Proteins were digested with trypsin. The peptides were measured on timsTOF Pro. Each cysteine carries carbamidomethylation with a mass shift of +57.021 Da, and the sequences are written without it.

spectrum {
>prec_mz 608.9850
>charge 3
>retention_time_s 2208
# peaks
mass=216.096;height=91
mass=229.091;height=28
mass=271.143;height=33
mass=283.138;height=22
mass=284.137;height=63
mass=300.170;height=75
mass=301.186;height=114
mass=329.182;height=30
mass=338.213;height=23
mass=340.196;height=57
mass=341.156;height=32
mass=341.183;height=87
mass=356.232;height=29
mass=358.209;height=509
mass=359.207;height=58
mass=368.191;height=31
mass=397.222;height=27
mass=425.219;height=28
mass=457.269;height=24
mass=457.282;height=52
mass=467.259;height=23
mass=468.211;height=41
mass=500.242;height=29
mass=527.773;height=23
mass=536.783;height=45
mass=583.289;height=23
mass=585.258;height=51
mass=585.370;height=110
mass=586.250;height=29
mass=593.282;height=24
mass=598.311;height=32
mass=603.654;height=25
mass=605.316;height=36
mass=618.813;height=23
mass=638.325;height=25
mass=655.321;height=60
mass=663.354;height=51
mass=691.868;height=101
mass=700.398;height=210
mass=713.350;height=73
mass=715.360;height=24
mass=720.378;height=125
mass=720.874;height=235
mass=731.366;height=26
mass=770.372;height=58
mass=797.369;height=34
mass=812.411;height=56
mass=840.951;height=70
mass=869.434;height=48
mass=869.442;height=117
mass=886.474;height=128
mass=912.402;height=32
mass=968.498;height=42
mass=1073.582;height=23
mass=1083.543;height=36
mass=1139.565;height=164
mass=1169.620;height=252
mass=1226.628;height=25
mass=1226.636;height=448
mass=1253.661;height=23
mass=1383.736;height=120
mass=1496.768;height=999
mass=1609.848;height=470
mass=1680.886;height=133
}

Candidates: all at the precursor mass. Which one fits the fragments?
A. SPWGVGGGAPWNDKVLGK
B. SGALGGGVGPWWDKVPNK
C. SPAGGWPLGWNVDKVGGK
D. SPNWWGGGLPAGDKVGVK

Candidate B: SGALGGGVGPWWDKVPNK. For the b and y ions, the match counts are 1 for A, 19 for B, 1 for C and 1 for D.

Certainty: confident
Fragment assignments:
- 216.096: b3
- 284.137: int(PW)
- 301.186: a4
- 329.182: b4
- 340.196: y3-H2O
- 341.183: y3-NH3
- 358.209: y3
- 368.191: b5-H2O
- 425.219: b6-H2O
- 457.282: y4
- 500.242: b7
- 527.773: y8-H2O^2+
- 536.783: y8^2+
- 585.370: y5
- 605.316: y10-NH3^2+
- 638.325: b9-H2O
- 663.354: y11^2+
- 691.868: y12^2+
- 700.398: y6
- 720.378: y13^2+
- 812.411: int(PWWDKV)
- 840.951: y16^2+
- 869.442: y17^2+
- 886.474: y7
- 1169.620: y9
- 1226.628: y10
- 1496.768: y14
- 1609.848: y15
- 1680.886: y16